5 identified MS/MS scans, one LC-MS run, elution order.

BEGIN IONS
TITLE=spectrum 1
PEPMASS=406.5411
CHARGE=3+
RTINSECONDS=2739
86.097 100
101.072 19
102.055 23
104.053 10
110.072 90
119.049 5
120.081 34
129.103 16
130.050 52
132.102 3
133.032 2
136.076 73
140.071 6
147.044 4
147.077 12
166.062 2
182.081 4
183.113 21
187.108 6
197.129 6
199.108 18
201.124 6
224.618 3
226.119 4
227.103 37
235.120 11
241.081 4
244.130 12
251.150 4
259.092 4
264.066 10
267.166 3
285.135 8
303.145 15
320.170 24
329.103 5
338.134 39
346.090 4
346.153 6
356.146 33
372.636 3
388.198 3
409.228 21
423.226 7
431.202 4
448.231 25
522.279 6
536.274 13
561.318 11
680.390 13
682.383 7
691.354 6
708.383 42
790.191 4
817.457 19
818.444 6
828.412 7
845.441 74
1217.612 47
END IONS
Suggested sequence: YRQLFHPEQ
Confidence: 0.85
Also possible: YRQIFHPEQ [0.10]
I/L variants: identical fragment masses.
Mods: none
Chemical formula: C56H80N16O15
Share of listed intensity explained: 76%
Bond coverage: 6 of 8
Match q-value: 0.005
Observed mass: 1216.601 Da
What each peak is (first sequence): Imm-L/I 86.097, Imm-Q 101.072, Imm-E 102.055, Imm-H 110.072, Imm-F 120.081, y1-17 130.050, Imm-Y 136.076, y1 147.077, internal-PE-28 199.108, b3^2 224.618, internal-PE 227.103, internal-HP 235.120, y2-17 259.092, internal-FH 285.135, b2-17 303.145, b2 320.170, y3-17 356.146, b6^2 423.226, b3-17 431.202, b3 448.231, b8^2 536.274, b4 561.318, a5 680.390, b5-17 691.354, b5 708.383, b6-17 828.412, b6 845.441, parent 1217.612

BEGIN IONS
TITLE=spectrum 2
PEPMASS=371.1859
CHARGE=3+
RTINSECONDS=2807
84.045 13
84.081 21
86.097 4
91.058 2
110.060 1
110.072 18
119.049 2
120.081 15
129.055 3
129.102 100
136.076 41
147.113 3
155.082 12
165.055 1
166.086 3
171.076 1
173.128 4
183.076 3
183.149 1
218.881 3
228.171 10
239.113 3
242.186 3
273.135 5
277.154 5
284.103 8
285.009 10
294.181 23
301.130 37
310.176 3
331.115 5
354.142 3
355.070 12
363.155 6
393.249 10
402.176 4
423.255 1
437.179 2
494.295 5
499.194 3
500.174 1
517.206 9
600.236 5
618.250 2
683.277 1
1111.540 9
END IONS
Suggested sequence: YHTDTTVKF
Confidence: 0.99
Also possible: nothing close
Mods: none
Chemical formula: C51H74N12O16
Share of listed intensity explained: 53%
Bond coverage: 7 of 8
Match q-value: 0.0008
Observed mass: 1110.536 Da
What each peak is: Imm-K-17 84.081, Imm-H 110.072, Imm-F 120.081, Imm-Y 136.076, y1 166.086, internal-VK 228.171, internal-HT 239.113, a2 273.135, y2-17 277.154, y2 294.181, b2 301.130, internal-HTD 354.142, y3 393.249, b3 402.176, y4 494.295, b4-18 499.194, b4 517.206, b5-18 600.236, b5 618.250, parent 1111.540

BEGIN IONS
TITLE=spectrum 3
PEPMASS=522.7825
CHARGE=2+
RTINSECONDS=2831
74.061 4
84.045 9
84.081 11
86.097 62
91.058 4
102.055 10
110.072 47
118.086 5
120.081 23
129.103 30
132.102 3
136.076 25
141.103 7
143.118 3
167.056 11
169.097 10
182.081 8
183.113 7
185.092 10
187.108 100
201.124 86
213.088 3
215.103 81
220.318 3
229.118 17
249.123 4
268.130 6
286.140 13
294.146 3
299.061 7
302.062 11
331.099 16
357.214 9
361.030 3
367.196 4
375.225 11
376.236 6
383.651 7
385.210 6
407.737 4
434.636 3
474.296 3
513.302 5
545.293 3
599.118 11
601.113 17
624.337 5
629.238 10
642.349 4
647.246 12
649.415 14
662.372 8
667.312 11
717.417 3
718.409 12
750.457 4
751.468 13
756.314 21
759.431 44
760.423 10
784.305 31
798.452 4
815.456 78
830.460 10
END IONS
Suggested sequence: DVAPSTVKEV
Confidence: 0.99
Also possible: nothing close
Mods: none
Chemical formula: C45H77N11O17
Share of listed intensity explained: 35%
Bond coverage: 6 of 9
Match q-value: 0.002
Taxon: Homo sapiens
Observed mass: 1043.550 Da
What each peak is: Imm-T 74.061, Imm-E-18 84.045, Imm-K-17 84.081, Imm-E 102.055, y1 118.086, a2 187.108, b2 215.103, y2-18 229.118, b3-18 268.130, b3 286.140, y3-18 357.214, y3 375.225, internal-PSTV 385.210, y4 474.296, internal-PSTVK 513.302, internal-PSTVKE 642.349, y6 662.372, y7 759.431, y8 830.460

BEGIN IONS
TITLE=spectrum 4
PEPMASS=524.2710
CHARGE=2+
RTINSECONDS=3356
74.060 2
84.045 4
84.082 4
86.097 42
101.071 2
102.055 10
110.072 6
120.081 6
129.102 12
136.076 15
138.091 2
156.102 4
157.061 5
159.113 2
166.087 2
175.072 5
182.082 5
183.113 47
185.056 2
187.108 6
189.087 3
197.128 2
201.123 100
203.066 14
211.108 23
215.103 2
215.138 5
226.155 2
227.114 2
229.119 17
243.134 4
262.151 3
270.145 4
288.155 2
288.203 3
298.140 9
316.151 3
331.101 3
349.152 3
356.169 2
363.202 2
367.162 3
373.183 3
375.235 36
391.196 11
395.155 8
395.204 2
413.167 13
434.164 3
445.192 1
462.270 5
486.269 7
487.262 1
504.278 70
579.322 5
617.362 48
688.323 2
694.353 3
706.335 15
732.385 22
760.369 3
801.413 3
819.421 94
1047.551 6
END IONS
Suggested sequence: EVSDIESRI
Confidence: 0.98
Also possible: nothing close
Mods: none
Chemical formula: C43H74N12O18
Share of listed intensity explained: 73%
Bond coverage: 6 of 8
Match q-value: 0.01
Taxon: Homo sapiens
Observed mass: 1046.527 Da
What each peak is: Imm-E-18 84.045, Imm-L/I 86.097, a1 102.055, internal-VS-28 159.113, internal-SD-28 175.072, internal-SD-18 185.056, internal-VS 187.108, a2 201.123, internal-SD 203.066, b2-18 211.108, internal-IE-28 215.138, b2 229.119, internal-IE 243.134, a3 288.155, y2 288.203, b3-18 298.140, b3 316.151, internal-ESR 373.183, y3 375.235, b4-18 413.167, internal-SDIE 445.192, y4-18 486.269, y4 504.278, y5 617.362, y6 732.385, y7-18 801.413, y7 819.421

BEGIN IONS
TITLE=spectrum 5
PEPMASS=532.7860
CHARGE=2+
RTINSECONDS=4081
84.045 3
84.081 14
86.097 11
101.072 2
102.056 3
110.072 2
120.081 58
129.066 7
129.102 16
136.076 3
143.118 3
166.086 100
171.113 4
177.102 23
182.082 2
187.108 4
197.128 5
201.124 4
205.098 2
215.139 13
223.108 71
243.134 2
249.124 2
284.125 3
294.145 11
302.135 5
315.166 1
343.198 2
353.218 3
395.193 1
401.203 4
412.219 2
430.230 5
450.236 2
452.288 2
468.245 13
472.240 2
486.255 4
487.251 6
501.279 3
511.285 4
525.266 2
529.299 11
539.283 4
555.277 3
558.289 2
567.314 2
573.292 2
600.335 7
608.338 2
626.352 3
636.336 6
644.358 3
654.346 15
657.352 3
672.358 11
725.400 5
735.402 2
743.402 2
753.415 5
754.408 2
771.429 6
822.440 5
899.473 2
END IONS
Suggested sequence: EIKDSVVAGF
Confidence: 0.99
Also possible: nothing close
Mods: none
Chemical formula: C48H77N11O16
Share of listed intensity explained: 75%
Bond coverage: 7 of 9
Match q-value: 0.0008
Taxon: Homo sapiens
Observed mass: 1063.557 Da
What each peak is: Imm-E-18 84.045, Imm-K-17 84.081, Imm-L/I 86.097, internal-AG-28 101.072, a1 102.056, Imm-F 120.081, internal-AG 129.066, internal-VA-28 143.118, y1 166.086, internal-VA 171.113, internal-SV 187.108, y2-18 205.098, a2 215.139, y2 223.108, b2 243.134, internal-DSV-18 284.125, y3 294.145, internal-DSV 302.135, b3-18 353.218, internal-DSVV 401.203, internal-KDSV 430.230, b4-18 468.245, b4 486.255, b5-18 555.277, b5 573.292, a6 644.358, b6-18 654.346, b6 672.358, b7-18 753.415, b7-17 754.408, b7 771.429, y8 822.440

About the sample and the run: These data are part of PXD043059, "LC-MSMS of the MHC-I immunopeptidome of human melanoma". The origin of the sample is Homo sapiens. Experimental condition: extract: MHC class I immunoprecipitated peptides. The peptides were measured without protease digestion. The spectra were recorded on orbitrap.